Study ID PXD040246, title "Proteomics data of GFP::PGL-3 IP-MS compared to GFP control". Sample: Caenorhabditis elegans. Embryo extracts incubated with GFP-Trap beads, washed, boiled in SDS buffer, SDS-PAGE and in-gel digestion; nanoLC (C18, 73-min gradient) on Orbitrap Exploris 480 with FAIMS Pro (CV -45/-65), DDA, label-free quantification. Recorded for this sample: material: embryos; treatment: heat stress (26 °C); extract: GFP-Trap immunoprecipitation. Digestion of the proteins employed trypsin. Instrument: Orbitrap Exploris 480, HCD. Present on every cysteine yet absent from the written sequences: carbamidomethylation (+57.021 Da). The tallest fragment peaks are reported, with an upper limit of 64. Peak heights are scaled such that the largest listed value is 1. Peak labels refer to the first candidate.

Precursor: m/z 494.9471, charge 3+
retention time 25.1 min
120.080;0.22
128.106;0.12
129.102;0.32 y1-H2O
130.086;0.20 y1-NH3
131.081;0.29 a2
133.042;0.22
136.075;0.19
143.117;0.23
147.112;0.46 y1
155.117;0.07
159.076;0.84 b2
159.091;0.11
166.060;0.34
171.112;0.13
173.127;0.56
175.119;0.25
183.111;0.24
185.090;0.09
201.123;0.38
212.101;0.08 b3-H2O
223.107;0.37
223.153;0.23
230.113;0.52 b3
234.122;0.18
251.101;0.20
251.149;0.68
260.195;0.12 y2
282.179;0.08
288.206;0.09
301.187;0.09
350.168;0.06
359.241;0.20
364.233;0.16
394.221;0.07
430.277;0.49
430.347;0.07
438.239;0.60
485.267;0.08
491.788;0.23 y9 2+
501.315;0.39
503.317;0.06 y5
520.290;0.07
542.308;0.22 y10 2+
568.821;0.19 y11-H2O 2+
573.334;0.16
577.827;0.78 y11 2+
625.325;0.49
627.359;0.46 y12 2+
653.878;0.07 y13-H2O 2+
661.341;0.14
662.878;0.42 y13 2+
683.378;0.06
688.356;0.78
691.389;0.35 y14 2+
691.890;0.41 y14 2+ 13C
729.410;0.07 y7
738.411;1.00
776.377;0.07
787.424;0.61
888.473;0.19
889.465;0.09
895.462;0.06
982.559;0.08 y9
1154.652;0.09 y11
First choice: TGAVATPRPEVGSLK
Certainty: 99%
Mods: none; Precursor mass error: -0.5 ppm; Backbone bonds with an ion: 10 of 14; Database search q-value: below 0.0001; Protein: Nitric oxide synthase-interacting protein homolog (R05G6.4, Q21755); Location: 125-139; Organism: Caenorhabditis elegans; Neutral mass: 1481.819 Da; Stretches of unproven order: P7-R8, P9-E10, V11-S13